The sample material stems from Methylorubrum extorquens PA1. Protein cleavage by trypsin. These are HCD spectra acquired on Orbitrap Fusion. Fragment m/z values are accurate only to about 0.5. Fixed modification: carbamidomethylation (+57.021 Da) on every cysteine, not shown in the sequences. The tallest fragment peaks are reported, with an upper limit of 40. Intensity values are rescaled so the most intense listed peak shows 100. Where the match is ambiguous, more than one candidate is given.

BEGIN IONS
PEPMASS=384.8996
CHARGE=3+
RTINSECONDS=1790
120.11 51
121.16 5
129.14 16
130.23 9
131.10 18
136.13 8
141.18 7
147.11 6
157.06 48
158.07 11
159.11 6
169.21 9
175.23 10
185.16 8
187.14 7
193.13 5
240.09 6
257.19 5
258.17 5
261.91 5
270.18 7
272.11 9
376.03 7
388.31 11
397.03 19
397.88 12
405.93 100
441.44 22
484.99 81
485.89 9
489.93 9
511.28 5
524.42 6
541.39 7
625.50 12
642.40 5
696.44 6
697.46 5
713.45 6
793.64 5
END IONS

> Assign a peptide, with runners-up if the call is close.
ALSAPATLRPR 99%

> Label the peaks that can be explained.
mz,ion
157.06,a2 or y1-18
175.23,y1
185.16,b2
272.11,y2 or b3
397.03,y7-18^2+
405.93,y7^2+
441.44,b9^2+ or y8^2+
484.99,y9^2+
489.93,b10^2+
511.28,b6
524.42,y4-17
625.50,y5-17
642.40,y5
696.44,y6-17
713.45,y6

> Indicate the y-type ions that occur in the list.
y1, y5, y6, y7 and y9.

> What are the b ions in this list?
b2, b6 and b10.

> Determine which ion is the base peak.
It is y7^2+ at m/z 405.93: the last 7 residues (PATLRPR), charge 2+.

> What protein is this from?
Pyruvate dehydrogenase [ubiquinone] (poxB, A0AAX3WMM7), residues 173 to 183.